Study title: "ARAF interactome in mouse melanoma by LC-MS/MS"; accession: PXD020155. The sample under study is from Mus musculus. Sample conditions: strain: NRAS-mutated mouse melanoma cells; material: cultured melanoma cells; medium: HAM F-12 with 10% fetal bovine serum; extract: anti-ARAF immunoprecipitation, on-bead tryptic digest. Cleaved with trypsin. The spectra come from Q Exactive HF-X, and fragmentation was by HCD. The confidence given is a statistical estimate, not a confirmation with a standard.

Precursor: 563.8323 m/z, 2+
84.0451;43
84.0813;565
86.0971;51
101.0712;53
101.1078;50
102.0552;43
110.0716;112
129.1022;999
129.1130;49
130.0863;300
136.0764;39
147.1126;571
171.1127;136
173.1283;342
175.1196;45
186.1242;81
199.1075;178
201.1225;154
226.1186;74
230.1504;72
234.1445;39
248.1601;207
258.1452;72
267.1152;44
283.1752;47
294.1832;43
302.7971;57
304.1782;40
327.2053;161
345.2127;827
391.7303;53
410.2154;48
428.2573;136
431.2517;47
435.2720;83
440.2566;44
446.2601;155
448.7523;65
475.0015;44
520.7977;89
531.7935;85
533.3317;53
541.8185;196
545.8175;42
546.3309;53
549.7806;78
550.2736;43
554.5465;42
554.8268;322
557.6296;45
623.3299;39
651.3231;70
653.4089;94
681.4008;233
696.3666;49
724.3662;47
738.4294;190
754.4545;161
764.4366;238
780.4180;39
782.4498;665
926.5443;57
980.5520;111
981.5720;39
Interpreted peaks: y1 147.1126, y2 248.1601, y3 345.2127, y4 446.2601, y9 926.5443, b2 201.1225, b4 428.2573, b7 681.4008, b8 782.4498, b8(2+) 391.7303, b9(2+) 440.2566, b10 980.5520, y1-H2O 129.1022, y1-NH3 130.0863, y2-H2O 230.1504, y3-H2O 327.2053, b8-H2O 764.4366, b9-H2O(2+) 431.2517, a2 173.1283, a7 653.4089, a8 754.4545, precursor-H2O(2+) 554.8268, internal-VA 171.1127, internal-TP 199.1075, immonium K-NH3 84.0813, immonium K 101.1078, immonium R 129.1130
Leading candidate: TVARGPVTPTK (99%)
Elemental formula: C49H87N15O15 | Error: -0.5 ppm | Cleavages seen: 6 of 10 | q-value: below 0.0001 | Measured neutral mass: 1125.650 Da